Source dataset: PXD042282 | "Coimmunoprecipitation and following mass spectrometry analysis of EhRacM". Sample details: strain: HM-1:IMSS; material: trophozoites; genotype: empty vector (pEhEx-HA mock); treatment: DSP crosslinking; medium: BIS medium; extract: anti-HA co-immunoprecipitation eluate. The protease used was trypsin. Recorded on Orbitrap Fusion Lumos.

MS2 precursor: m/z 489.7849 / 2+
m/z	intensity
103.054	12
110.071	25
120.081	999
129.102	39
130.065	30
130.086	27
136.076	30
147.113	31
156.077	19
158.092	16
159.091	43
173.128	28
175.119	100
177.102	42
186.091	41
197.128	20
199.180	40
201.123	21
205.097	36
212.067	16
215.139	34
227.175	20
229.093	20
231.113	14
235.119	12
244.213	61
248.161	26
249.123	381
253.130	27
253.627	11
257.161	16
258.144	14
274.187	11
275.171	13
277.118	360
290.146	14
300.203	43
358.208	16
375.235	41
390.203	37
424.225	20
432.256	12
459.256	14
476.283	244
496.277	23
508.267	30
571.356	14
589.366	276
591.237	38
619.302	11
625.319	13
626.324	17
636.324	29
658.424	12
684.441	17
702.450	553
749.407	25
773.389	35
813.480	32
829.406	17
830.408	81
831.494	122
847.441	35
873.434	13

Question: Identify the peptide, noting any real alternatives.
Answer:
  FELLTTVR (confidence 99%)

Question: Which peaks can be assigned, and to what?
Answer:
* 175.12 = y1
* 274.19 = y2
* 375.24 = y3
* 476.28 = y4
* 589.37 = y5
* 702.45 = y6
* 831.49 = y7
* 277.12 = b2
* 390.20 = b3
* 158.09 = y1-NH3
* 257.16 = y2-NH3
* 358.21 = y3-NH3
* 459.26 = y4-NH3
* 571.36 = y5-H2O
* 684.44 = y6-H2O
* 813.48 = y7-H2O
* 249.12 = a2
* 173.13 = int(TV-CO)
* 197.13 = int(LT-H2O)
* 199.18 = int(LL-CO)
* 201.12 = int(TV)
* 215.14 = int(LT)
* 227.18 = int(LL)
* 120.08 = imm(F)

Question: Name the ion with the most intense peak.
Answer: m/z 120.081 is due to imm(F), that is, the immonium ion of phenylalanine.

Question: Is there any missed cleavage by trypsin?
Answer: None.

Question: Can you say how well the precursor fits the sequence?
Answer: m/z (calc) = 489.7846; error = +0.7 ppm.

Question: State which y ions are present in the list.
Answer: y1, y2, y3, y4, y5, y6 and y7.